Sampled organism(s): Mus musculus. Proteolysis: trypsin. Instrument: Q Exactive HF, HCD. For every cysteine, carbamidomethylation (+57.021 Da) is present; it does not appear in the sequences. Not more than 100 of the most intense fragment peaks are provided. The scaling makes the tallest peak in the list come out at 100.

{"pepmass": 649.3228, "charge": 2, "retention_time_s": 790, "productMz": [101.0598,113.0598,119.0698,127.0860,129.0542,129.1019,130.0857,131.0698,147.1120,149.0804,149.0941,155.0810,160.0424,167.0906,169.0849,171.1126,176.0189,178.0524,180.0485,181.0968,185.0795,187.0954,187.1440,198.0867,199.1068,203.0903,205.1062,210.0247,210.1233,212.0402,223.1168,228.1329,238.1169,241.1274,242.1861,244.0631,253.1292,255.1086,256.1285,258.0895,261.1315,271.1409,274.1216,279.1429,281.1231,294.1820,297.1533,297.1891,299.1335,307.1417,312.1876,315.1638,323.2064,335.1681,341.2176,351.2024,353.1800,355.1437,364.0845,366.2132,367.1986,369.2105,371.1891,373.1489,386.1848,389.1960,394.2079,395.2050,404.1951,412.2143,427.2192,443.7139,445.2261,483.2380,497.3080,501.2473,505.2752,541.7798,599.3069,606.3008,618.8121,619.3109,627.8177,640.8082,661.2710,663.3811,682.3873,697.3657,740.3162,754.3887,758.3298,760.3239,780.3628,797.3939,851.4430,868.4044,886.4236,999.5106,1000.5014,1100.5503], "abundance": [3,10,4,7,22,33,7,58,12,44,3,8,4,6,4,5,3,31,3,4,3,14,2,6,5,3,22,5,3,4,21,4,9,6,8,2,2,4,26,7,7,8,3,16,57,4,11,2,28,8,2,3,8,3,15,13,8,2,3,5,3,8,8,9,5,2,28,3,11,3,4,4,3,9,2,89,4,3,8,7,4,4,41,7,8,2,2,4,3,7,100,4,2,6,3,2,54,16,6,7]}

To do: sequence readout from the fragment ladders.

For precursor m/z 649.3228 and charge 2+: neutral mass 1296.631 Da.

The y series goes from the C-terminus, and its starting value is water plus a proton (19.018):
y1 147.1120: +128.0942 = K
y2 307.1417: +160.0297 = C(+57.02)
y3 404.1951: +97.0534 = P
y4 501.2473: +97.0522 = P
y5 661.2710: +160.0237 = C(+57.02)
y6 758.3298: +97.0588 = P
y7 886.4236: +128.0938 = K
y8 999.5106: +113.0870 = L/I
y9 1100.5503: +101.0397 = T
Taking the last y ion from MH+ leaves 197.09 = residues not identified by this step

b series | from N-terminus | start H+ (1.007):
b? 198.0867: +197.0794 = residues not identified by this step
b? 299.1335: +101.0468 = T
b? 412.2143: +113.0808 = L/I
b? 797.3939: +385.1796 = residues not identified by this step

Together the steps give {197.0794}TLKPCPPCK, with each open stretch written as its mass. Mass does not tell L from I, so L stands for either.

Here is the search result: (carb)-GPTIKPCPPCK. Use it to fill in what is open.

Gap 197.0794 -> (carb)-GP (197.080)
Calculated mass 1296.632 Da; observed 1296.631 Da.

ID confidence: 90%
Ion assignments: 129.10 -> y1-H2O | 130.09 -> y1-NH3 | 147.11 -> y1 | 171.11 -> internal PT-CO | 181.10 -> internal PT-H2O | 198.09 -> b2 | 199.11 -> internal PT | 242.19 -> internal IK | 258.09 -> internal PC | 271.14 -> a3 | 281.12 -> b3-H2O | 294.18 -> internal PTI-H2O | 299.13 -> b3 | 307.14 -> y2 | 312.19 -> internal PTI | 355.14 -> internal PCP | 386.18 -> y3-H2O | 394.21 -> b4-H2O | 404.20 -> y3 | 412.21 -> b4 | 443.71 -> y7++ | 483.24 -> y4-H2O | 501.25 -> y4 | 541.78 -> y9-H2O++ | 599.31 -> y10++ | 640.81 -> parent-NH3++ | 661.27 -> y5 | 697.37 -> internal PTIKPC | 758.33 -> y6 | 780.36 -> b7-NH3 | 797.39 -> b7 | 886.42 -> y7 | 999.51 -> y8 | 1100.55 -> y9